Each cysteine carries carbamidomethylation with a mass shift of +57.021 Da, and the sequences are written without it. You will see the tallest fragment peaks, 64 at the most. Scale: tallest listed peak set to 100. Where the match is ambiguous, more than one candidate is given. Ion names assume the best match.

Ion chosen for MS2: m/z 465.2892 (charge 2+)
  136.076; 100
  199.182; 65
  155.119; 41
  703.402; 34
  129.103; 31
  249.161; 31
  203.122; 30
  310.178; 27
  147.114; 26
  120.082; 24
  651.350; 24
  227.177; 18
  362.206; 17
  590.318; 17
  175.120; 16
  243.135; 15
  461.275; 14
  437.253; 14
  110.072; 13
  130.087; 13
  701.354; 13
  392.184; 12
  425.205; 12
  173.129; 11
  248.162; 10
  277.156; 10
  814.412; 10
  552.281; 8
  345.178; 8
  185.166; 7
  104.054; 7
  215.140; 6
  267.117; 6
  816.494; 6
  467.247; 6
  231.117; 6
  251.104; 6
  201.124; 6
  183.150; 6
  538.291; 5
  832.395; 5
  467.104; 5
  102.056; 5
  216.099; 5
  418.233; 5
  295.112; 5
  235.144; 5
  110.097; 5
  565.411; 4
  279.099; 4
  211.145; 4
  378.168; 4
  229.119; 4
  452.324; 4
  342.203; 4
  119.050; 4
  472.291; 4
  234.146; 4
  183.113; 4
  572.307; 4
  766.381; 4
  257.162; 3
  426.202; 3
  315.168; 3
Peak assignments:
- a2+, 199.182
- y6+, 703.402
- y1-H2O+, 129.103
- y1+, 147.114
- b2+, 227.177
- y3+, 362.206
- y5+, 590.318
- y4+, 461.275
- y1-NH3+, 130.087
- y2+, 248.162
- y3-NH3+, 345.178
- y7+, 816.494
- imm E, 102.056
- int IEV, 342.203
- y5-H2O+, 572.307
- int VNT, 315.168
Peptide candidates:
#1 IIIEVNTK [firm, 99%]
Elemental formula: C42H76N10O13 | Share of listed intensity explained: 33% | Backbone bonds with an ion: 7 of 7 | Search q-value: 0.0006 | Protein's organism: Candida albicans | Stretches of unproven order: none
Looks chimeric with: VMYIDYK/2 at m/z 466.24, with b2+ 231.117, y2+ 310.178, y3+ 425.205, y4+ 538.291, y5+ 701.354, y6+ 832.395

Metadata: Taxonomy: Candida albicans. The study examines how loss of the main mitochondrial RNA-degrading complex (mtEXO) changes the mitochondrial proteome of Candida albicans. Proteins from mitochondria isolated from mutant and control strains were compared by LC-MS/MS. Sample conditions: material: isolated mitochondria; extract: FASP trypsin digest. The enzyme used for digestion was trypsin. Instrument: LTQ Orbitrap Elite; fragmentation: HCD.